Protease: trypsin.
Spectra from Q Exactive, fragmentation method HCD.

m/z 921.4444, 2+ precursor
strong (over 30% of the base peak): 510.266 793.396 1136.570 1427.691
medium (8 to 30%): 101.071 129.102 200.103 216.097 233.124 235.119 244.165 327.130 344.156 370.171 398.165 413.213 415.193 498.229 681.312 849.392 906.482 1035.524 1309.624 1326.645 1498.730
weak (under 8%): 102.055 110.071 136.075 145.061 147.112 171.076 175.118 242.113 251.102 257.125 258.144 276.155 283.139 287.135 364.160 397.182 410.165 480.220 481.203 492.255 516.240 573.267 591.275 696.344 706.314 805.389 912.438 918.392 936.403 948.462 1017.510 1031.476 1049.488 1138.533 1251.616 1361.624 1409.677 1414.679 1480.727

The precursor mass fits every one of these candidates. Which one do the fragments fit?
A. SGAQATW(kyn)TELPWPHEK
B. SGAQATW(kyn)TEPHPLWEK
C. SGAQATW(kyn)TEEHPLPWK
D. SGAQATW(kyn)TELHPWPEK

Final answer: A, SGAQATW(kyn)TELPWPHEK. Matching the b and y ions to the spectrum gives 20 for A, 15 for B, 14 for C and 17 for D.

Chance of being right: 0.90
Peak labels: y4 510.266 | y6 793.396 | y11 1427.691 | y9 1136.570 | y10 1326.645 | y12 1498.730 | y7 906.482 | b3 216.097 | b4 344.156 | int AQ 200.103 | int PH 235.119 | b5 415.193 | y10-NH3 1309.624 | y3 413.213 | immonium Q 101.071 | y8 1035.524 | y1-H2O 129.102 | b6-H2O 498.229 | b5-NH3 398.165 | b4-NH3 327.130 | y4-H2O 492.255 | b2 145.061 | b6 516.240 | y2 276.155 | immonium H 110.071 | y1 147.112 | int PHE 364.160 | y5 696.344 | b10-H2O 1031.476 | y12-H2O 1480.727 | int GAQ 257.125 | y11-H2O 1409.677 | b10 1049.488 | y2-H2O 258.144 | b9-H2O 918.392 | precursor-H2O^2+ 912.438 | b5-H2O 397.182 | b7 706.314 | y8-H2O 1017.510 | b9 936.403 | y13-NH3^2+ 805.389 | immonium E 102.055